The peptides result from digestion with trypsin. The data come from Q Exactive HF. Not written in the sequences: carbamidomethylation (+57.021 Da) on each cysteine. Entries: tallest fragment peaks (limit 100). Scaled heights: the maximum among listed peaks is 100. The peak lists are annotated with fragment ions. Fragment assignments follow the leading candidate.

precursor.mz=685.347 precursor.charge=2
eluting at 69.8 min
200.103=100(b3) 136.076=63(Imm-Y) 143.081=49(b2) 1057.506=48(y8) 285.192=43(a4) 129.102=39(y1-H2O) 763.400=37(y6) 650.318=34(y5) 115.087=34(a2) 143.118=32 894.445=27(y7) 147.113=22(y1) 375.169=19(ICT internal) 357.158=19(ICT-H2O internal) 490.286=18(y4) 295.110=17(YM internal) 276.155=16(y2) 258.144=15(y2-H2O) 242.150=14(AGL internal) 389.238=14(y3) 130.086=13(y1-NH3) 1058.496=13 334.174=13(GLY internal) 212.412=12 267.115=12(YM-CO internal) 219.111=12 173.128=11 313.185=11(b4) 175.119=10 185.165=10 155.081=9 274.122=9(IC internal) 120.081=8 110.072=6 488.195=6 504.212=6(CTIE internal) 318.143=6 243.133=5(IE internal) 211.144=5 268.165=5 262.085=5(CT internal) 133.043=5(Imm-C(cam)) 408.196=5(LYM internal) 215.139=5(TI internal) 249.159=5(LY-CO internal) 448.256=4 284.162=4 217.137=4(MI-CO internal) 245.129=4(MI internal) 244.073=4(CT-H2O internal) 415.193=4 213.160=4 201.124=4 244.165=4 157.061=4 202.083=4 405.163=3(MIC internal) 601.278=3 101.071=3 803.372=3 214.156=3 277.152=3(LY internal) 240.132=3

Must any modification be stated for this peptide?
No.

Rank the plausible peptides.
- AAGLYMICTIEK | 0.99

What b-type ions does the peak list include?
b2, b3 and b4.